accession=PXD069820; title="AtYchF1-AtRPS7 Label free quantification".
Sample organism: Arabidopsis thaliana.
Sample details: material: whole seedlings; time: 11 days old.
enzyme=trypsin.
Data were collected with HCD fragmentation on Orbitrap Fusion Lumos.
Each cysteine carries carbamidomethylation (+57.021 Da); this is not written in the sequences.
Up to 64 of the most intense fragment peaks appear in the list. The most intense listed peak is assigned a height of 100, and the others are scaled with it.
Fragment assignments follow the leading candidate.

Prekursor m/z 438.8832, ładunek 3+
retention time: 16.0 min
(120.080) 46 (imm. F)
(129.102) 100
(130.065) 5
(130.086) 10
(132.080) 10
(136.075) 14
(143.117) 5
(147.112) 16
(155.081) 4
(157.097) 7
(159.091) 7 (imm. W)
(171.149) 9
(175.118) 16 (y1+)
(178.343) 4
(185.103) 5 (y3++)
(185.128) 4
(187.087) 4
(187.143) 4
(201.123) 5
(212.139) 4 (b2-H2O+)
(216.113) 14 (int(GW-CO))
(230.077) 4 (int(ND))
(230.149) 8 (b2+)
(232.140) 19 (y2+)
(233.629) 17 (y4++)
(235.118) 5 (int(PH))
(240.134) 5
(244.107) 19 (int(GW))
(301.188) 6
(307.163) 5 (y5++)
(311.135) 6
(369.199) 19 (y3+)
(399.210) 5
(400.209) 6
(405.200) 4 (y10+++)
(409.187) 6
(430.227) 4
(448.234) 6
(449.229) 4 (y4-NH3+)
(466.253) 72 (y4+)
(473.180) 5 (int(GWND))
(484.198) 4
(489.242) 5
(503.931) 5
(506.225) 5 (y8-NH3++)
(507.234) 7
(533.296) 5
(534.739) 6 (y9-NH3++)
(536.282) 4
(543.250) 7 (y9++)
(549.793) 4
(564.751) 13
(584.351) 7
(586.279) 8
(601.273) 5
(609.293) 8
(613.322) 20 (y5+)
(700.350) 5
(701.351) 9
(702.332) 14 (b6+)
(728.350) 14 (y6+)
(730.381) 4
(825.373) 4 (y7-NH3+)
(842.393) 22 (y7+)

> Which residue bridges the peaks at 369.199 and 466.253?
For a gap of 97.054, the match is proline (P), with residue mass 97.053.

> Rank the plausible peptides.
1) TKGWNDFPHGR - 0.98